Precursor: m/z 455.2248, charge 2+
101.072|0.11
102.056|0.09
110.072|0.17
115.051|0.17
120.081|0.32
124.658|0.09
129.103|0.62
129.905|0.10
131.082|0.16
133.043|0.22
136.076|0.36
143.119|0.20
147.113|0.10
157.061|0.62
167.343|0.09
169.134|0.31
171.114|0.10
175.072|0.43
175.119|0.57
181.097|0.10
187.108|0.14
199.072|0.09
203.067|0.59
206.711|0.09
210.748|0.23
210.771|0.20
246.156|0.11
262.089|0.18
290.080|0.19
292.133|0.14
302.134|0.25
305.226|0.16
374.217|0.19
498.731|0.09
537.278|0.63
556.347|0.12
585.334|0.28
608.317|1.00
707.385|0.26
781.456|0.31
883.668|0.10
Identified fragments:
  175.12 y1 +R
  246.16 y2 +A
  374.22 y3 +Q
  537.28 y4 +Y
  608.32 y5 +A
  707.39 y6 +V
  203.07 b2 +SD
  302.13 b3 +V
  175.07 a2
  143.12 internal-VA-CO
  171.11 internal-VA
  292.13 internal-YQ
  101.07 Imm-Q
  136.08 Imm-Y
Peptide call: SDVAYQAR (prob. 0.99)
Mods: none
Calculated mass: 908.4352 Da
Precursor error: -0.2 ppm
Share of listed intensity explained: 48%
Bond coverage: 6 of 7
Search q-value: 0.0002
Organism: Cupriavidus necator
Precursor neutral mass: 908.435 Da
Stretches of unproven order: S1-D2

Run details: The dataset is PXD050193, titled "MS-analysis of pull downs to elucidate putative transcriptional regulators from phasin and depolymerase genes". Biological source: Cupriavidus necator H16. Conditions of this sample: strain: Re2058/pCB113 (derived from H16); material: promoter pull-down eluate from crude protein extract; medium: mineral salts medium with canola oil and urea; treatment: promoter DNA pull-down. The proteins had been digested by trypsin. The spectra were recorded on Q Exactive HF. The software merged each recognised isotope cluster into one peak at charge 1.